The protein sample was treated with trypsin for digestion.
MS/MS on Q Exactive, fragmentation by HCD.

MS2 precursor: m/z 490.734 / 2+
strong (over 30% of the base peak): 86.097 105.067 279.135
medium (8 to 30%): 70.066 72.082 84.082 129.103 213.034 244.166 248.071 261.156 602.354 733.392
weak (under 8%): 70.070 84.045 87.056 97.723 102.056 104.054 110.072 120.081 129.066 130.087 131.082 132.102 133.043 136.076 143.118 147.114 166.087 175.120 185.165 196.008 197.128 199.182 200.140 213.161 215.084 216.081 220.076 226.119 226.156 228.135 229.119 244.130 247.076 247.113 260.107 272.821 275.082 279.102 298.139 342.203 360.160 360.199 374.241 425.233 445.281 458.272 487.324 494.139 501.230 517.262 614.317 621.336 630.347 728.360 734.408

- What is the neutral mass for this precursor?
  Computed: 979.453 Da. Method: (m/z − 1.00728) × 2.

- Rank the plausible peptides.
  SC[Carbamidomethyl]MDILNK (very strong, 99%)

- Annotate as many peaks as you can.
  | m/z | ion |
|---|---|
| 84.082 | immonium K-NH3 |
| 86.097 | immonium L/I |
| 87.056 | immonium N |
| 104.054 | immonium M |
| 129.103 | y1-H2O |
| 130.087 | y1-NH3 |
| 133.043 | immonium C(cam) |
| 147.114 | y1 |
| 220.076 | a2 |
| 244.130 | y2-NH3 |
| 244.166 | y4++ |
| 248.071 | b2 |
| 261.156 | y2 |
| 342.203 | DIL internal |
| 360.160 | MDI internal |
| 374.241 | y3 |
| 487.324 | y4 |
| 494.139 | b4 |
| 602.354 | y5 |
| 733.392 | y6 |

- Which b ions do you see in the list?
  b2 and b4.

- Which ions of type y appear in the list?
  y1, y2, y3, y4, y5 and y6.

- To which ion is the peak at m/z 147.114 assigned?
  m/z 147.114 corresponds to y1, i.e. the last residue (K), charge 1+.